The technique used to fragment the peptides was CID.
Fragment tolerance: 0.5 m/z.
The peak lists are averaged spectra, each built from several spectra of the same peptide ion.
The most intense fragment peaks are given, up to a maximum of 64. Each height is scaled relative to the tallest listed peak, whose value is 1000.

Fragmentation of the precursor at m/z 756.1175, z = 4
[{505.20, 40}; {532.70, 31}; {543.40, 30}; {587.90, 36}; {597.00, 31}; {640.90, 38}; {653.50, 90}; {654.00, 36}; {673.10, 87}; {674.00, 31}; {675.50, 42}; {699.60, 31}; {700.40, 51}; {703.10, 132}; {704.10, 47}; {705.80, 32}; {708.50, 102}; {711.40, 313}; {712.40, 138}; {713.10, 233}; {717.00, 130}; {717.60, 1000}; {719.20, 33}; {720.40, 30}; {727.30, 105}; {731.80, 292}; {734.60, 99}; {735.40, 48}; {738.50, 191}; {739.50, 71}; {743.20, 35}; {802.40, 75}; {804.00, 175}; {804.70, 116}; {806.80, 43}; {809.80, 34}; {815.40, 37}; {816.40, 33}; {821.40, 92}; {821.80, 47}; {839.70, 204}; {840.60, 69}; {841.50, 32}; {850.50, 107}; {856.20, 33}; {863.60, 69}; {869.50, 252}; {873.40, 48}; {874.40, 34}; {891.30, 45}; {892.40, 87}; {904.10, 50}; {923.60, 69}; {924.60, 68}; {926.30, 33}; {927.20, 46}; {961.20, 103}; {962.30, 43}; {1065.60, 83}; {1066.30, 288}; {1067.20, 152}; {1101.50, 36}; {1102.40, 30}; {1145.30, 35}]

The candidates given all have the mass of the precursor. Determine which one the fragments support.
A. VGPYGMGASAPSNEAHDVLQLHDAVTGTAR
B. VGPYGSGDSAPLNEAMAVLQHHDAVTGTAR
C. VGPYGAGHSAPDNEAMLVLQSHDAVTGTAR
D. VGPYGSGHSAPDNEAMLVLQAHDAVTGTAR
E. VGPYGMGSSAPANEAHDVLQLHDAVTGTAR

Answer B: VGPYGSGDSAPLNEAMAVLQHHDAVTGTAR. Matched b and y fragment ions: 19 for A, 28 for B, 14 for C, 16 for D and 15 for E.

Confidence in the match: very strong
Peak annotations:
505.20: y5
675.50: y7
653.50: y12^2
703.10: y13^2
738.50: y14^2
804.00: y15^2
839.70: y16^2
904.10: y17^2
961.20: y18^2
1066.30: y20^2
711.40: y20^3
1145.30: y22^2
821.40: y24^3
891.30: b10
708.50: b15^2